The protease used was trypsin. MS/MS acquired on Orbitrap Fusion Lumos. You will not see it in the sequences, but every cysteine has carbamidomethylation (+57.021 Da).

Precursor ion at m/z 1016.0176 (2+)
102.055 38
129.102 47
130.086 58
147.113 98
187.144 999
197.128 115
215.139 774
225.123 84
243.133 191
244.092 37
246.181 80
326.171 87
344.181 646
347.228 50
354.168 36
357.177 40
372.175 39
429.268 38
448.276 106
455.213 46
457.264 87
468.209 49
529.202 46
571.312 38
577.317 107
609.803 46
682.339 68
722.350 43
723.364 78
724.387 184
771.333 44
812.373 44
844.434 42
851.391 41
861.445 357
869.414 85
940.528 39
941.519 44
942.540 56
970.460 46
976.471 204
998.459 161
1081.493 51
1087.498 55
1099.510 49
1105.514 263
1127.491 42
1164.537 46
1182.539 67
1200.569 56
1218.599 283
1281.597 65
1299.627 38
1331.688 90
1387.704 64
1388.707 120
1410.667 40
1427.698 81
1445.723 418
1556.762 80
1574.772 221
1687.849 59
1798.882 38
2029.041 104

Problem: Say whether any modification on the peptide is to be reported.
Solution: No, none to report.

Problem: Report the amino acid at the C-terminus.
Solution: K = lysine.

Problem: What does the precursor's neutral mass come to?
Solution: That works out to 2030.021 Da: (m/z − 1.00728) × 2.

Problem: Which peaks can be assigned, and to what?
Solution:
- 147.113: y1
- 246.181: y2
- 347.228: y3
- 448.276: y4
- 577.317: y5
- 724.387: y6
- 861.445: y7
- 976.471: y8
- 1105.514: y9
- 1218.599: y10
- 609.803: y10 2+
- 1331.688: y11
- 1388.707: y12
- 1445.723: y13
- 723.364: y13 2+
- 1574.772: y14
- 1687.849: y15
- 844.434: y15 2+
- 215.139: b2
- 344.181: b3
- 457.264: b4
- 129.102: y1-H2O
- 130.086: y1-NH3
- 1087.498: y9-H2O
- 1556.762: y14-H2O
- 1798.882: y16-H2O
- 197.128: b2-H2O
- 326.171: b3-H2O
- 682.339: b7-H2O
- 187.144: a2
- 429.268: a4
- 225.123: IE-H2O internal
- 243.133: IE internal
- 244.092: EGG internal
- 354.168: ELE-H2O internal
- 357.177: LEGG internal
- 372.175: ELE internal
- 529.202: EDHF internal
- 102.055: imm E

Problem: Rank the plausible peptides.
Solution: TIELEGGLLEDHFETTVK
Certainty: 99%
Other possibilities: n/a

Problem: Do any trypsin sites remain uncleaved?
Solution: No site was missed.

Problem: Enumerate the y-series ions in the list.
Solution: y1, y2, y3, y4, y5, y6, y7, y8, y9, y10, y11, y12, y13, y14 and y15.

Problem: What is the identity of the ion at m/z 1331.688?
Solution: The signal at m/z 1331.688 corresponds to y11, namely the last 11 residues (LLEDHFETTVK), charge 1+.

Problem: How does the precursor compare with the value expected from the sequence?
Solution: Theoretical m/z = 1016.0177, thus error = -0.1 ppm.